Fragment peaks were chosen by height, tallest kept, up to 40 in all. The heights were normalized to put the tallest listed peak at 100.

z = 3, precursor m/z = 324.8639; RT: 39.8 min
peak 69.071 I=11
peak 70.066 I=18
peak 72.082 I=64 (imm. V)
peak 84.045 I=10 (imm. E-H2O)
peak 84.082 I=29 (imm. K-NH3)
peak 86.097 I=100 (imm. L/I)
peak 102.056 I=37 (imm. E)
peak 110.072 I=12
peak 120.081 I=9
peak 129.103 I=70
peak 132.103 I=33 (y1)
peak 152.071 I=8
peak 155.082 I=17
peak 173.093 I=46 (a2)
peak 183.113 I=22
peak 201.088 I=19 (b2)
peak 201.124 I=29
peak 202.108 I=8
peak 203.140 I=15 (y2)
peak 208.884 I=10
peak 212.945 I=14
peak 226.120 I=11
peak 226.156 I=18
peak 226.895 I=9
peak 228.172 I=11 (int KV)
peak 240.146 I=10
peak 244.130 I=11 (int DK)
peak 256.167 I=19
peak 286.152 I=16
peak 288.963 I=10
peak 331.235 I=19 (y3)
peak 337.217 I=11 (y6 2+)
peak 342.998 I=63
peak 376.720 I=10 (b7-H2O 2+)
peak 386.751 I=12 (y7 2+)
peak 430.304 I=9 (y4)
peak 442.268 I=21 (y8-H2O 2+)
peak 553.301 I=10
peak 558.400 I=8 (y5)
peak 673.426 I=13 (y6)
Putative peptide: AEVDKVKAL
Confidence: 99%
PTMs: none
Chemical formula: C43H77N11O14
Mass error: +4.8 ppm
Matched intensity: 55%
Backbone bonds with an ion: 7 of 8
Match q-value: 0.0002
Organism: Homo sapiens
Residues the ladder does not order: A1-E2

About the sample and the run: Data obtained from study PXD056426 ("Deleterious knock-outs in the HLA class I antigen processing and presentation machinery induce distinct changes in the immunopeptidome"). Sample origin: Homo sapiens. Experimental condition: strain: HAP1; material: cultured cells; extract: HLA class I immunopeptides (W6/32 immunoprecipitation). Sample preparation did not include digestion with a protease. Instrument: Q Exactive HF; fragmentation: HCD.